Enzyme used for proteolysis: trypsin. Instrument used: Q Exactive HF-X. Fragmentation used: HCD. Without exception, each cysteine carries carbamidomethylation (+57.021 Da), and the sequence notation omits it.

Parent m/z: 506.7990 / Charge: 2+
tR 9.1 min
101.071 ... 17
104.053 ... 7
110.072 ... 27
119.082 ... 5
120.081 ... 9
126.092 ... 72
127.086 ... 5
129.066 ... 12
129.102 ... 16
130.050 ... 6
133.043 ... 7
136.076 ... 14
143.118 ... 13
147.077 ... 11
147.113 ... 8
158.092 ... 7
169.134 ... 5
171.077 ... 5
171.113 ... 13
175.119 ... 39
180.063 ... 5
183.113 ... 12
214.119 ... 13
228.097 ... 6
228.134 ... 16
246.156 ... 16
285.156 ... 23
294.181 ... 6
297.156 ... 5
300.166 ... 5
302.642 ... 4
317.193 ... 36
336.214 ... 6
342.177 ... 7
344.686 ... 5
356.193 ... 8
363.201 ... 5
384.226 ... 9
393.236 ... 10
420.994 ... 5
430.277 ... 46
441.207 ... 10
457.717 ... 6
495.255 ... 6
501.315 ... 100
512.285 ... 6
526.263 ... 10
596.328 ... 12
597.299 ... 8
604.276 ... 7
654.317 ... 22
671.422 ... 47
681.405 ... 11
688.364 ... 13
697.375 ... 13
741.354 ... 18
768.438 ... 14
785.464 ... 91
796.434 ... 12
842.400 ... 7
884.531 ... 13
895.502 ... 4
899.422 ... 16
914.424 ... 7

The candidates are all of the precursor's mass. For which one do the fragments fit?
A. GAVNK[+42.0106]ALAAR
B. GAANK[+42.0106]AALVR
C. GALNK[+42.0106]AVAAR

It's A: GAVNK[+42.0106]ALAAR.

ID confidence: 0.99
What each peak is: 175.119 [y1], 246.156 [y2], 317.193 [y3], 430.277 [y4], 501.315 [y5], 671.422 [y6], 336.214 [y6^2+], 785.464 [y7], 393.236 [y7^2+], 884.531 [y8], 129.066 [b2], 228.134 [b3], 342.177 [b4], 512.285 [b5], 384.226 [b8^2+], 158.092 [y1-NH3], 300.166 [y3-NH3], 768.438 [y7-NH3], 495.255 [b5-NH3], 101.071 [a2], 171.113 [internal AV], 214.119 [internal VN], 285.156 [internal NK[+42.0106]], 356.193 [internal NK[+42.0106]A], 126.092 [K(ac)-NH3 immonium], 143.118 [K(ac) immonium]